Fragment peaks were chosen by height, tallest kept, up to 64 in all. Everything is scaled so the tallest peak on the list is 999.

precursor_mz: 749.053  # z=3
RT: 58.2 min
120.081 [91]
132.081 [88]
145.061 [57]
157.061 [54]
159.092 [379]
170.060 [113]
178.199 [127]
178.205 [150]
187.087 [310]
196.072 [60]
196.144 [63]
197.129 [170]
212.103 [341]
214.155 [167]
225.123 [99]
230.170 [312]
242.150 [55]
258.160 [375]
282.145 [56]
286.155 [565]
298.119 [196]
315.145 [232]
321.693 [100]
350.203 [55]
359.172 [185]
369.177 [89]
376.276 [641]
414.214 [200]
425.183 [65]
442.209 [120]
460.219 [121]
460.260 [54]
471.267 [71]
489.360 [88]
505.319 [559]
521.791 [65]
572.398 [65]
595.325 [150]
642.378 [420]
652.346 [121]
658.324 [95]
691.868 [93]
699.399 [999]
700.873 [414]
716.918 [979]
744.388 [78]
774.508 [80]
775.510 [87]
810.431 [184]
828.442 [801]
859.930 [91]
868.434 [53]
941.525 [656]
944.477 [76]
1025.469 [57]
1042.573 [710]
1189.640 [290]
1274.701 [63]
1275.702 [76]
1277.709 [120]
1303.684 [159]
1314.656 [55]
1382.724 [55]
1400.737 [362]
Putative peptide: VWQLGSSSPNFTLEGHEK(tmt)
Conf.: 99%
Runners-up: n/a
Modified residues: a TMT 6/10/11-plex tag on K18
Calculated mass: 2244.1378 Da
Bond coverage: 14 of 17
From protein: Coatomer subunit beta' (Copb2, O55029)
Position in protein: 169-186
Taxon: Mus musculus
Observed mass: 2244.137 Da
Order not shown by the fragments: V1-W2, G5-S7
Peak assignments: 699.40 [y4], 828.44 [y5], 1042.57 [y7], 941.53 [y6], 376.28 [y1], 286.16 [b2], 505.32 [y2], 642.38 [y3], 700.87 [y10++], 159.09 [Imm-W], 258.16 [a2], 1400.74 [y10], 212.10 [internal-PN], 230.17 [tag ion], 1189.64 [y8], 315.15 [internal-WQ], 414.21 [b3], 359.17 [internal-PNF], 810.43 [y5-H2O], 214.16 [internal-QL-CO], 1303.68 [y9], 595.33 [y8++], 652.35 [y9++], 460.22 [internal-PNFT], 321.69 [y3++], 691.87 [y10-H2O++], 859.93 [y14++], 120.08 [Imm-F], 744.39 [y11++], 471.27 [y6++], 521.79 [y7++], 145.06 [internal-GS], 242.15 [internal-QL], 1382.72 [y10-H2O], 350.20 [y4++]

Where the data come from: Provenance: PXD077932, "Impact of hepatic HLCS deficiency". Organism(s): Mus musculus. Digested with trypsin. How were the spectra acquired? On Orbitrap Fusion Lumos, using HCD.